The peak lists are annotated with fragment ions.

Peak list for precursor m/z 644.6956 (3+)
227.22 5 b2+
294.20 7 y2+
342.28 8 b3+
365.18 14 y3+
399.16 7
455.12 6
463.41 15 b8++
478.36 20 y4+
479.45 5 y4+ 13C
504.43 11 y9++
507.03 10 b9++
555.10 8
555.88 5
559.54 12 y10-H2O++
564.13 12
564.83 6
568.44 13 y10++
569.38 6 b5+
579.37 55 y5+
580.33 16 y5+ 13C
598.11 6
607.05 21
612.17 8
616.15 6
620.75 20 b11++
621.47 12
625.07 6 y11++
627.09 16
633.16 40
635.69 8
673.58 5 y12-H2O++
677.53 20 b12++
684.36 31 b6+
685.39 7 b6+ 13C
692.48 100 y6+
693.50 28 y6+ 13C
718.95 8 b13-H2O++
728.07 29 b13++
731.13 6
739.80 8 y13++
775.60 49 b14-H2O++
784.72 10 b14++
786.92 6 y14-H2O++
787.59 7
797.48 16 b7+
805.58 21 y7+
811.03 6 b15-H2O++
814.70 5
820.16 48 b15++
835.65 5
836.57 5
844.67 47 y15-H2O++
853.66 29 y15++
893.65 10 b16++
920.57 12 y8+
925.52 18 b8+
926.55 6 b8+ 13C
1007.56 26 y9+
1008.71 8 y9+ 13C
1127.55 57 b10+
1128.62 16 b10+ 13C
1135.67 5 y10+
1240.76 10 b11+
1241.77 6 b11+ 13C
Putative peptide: ILDLNDLQSDILTIAFK [firm]
Modifications: none; Explained intensity: 82%; Organism: Butyrivibrio fibrisolvens; Residues whose order the peaks leave open: none

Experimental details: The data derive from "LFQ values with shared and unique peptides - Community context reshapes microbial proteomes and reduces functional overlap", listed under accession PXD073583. Sample conditions: medium: YCFA medium. Digest: trypsin. The peptide ions were fragmented by CID. Fragments were measured at unit resolution, so match them within 0.5 m/z.